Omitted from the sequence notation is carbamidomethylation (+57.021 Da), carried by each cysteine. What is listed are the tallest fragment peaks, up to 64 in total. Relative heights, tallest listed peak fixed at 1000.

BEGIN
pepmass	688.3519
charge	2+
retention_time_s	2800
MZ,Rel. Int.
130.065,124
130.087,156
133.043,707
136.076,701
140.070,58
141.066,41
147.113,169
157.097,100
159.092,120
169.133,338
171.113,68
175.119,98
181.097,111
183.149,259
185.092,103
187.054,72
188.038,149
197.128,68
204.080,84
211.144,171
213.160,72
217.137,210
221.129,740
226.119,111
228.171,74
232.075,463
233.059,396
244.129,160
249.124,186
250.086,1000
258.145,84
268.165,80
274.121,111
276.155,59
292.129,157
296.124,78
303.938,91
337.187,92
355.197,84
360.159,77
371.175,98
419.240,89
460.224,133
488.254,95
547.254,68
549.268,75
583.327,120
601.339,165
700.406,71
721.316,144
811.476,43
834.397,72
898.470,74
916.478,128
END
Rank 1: LMDKIVESPLCA [almost certain]
Modifications: only the fixed ones | Chemical formula: C59H102N14O19S2 | Theoretical neutral mass: 1374.6887 Da | Intensity explained: 36% | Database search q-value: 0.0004 | Taxon: Equus caballus | Order taken from the database: L1-D3, P9-L10, C11-A12
Peak labels: {"imm(C(cam))": 133.043, "a2": 217.137, "y2-H2O": 232.075, "y2": 250.086, "b3": 360.159, "int(PLC)": 371.175, "y4": 460.224, "b4": 488.254, "y5": 547.254, "b5-H2O": 583.327, "b5": 601.339, "b6": 700.406, "b8-H2O": 898.470, "b8": 916.478}

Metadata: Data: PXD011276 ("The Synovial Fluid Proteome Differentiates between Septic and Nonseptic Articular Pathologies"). The sample was sourced from Equus caballus. Sample conditions: material: synovial fluid; health: osteochondrosis; extract: ProteoMiner low-abundance protein enrichment, on-bead tryptic digest. The digest was prepared with trypsin. Instrument = Q Exactive.